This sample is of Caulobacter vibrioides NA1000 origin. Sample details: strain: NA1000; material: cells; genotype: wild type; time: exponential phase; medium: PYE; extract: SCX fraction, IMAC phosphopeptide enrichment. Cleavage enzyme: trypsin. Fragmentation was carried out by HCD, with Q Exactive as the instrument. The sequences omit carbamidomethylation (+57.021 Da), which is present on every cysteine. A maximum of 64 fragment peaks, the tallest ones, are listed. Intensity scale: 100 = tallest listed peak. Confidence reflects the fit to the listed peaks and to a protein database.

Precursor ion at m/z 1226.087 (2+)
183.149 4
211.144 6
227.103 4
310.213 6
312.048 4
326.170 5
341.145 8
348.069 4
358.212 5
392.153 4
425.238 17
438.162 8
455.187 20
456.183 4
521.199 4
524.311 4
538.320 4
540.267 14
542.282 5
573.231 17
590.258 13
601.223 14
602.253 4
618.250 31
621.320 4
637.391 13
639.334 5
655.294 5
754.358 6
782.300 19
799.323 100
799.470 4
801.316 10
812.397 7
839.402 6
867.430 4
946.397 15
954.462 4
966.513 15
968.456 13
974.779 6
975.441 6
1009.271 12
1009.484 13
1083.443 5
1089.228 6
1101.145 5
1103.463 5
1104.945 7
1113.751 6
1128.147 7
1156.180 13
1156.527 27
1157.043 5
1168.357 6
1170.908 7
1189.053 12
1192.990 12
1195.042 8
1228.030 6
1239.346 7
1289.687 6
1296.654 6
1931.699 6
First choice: IVDPLVDDVAEEPLFPENNYY (0.90)
Modifications: none
Matched intensity: 52%
Backbone bonds with an ion: 9 of 20
Measured neutral mass: 2450.159 Da
Fragment ions: 310.213 -> internal PLV, 326.170 -> internal DPL, 341.145 -> internal PEN, 358.212 -> internal PLF, 392.153 -> internal NNY, 425.238 -> b4, 455.187 -> internal PENN, 521.199 -> internal ENNY, 538.320 -> b5, 540.267 -> internal PLVDD, 573.231 -> y4, 618.250 -> internal PENNY, 637.391 -> b6, 639.334 -> internal PLVDDV, 782.300 -> y6-17, 799.323 -> y6, 867.430 -> b8, 946.397 -> y7, 966.513 -> b9, 1156.527 -> y9